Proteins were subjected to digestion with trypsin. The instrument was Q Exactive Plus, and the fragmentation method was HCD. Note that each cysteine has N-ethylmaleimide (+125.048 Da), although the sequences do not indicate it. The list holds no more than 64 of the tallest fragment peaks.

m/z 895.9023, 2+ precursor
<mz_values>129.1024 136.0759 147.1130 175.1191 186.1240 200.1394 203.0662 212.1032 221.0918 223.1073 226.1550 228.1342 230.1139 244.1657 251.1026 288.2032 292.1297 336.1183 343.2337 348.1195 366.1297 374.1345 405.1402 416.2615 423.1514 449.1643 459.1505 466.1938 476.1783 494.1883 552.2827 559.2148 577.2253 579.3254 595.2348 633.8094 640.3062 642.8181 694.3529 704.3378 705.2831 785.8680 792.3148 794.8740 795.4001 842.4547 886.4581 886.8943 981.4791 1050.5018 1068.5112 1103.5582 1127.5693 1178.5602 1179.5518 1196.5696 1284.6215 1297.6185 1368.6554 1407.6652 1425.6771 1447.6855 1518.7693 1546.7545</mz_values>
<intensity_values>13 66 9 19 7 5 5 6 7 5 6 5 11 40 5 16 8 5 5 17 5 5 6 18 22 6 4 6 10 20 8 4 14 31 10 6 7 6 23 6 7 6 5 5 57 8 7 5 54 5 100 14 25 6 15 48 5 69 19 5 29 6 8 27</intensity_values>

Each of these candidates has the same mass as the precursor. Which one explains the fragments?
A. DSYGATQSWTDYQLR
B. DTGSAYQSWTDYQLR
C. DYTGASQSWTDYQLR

A. b and y ions matched to peaks: 18 for A, 10 for B and 10 for C.

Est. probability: 99%
Peak labels: immonium Y = 136.0759 | y1 = 175.1191 | b2 = 203.0662 | int(TQ-H2O) = 212.1032 | int(YG) = 221.0918 | int(SY-CO) = 223.1073 | int(TQ) = 230.1139 | int(SY) = 251.1026 | y2 = 288.2032 | int(YQ) = 292.1297 | b3-H2O = 348.1195 | b3 = 366.1297 | b4-H2O = 405.1402 | y3 = 416.2615 | b4 = 423.1514 | a5 = 466.1938 | b5-H2O = 476.1783 | b5 = 494.1883 | b6-H2O = 577.2253 | y4 = 579.3254 | b6 = 595.2348 | y10-H2O++ = 640.3062 | y5 = 694.3529 | y12-H2O++ = 704.3378 | b7-H2O = 705.2831 | y13-H2O++ = 785.8680 | b8-H2O = 792.3148 | y13++ = 794.8740 | y6 = 795.4001 | prec-H2O++ = 886.8943 | y7 = 981.4791 | y8-H2O = 1050.5018 | y8 = 1068.5112 | y9-H2O = 1178.5602 | y9-NH3 = 1179.5518 | y9 = 1196.5696 | y10 = 1297.6185 | y11 = 1368.6554 | y12-H2O = 1407.6652 | y12 = 1425.6771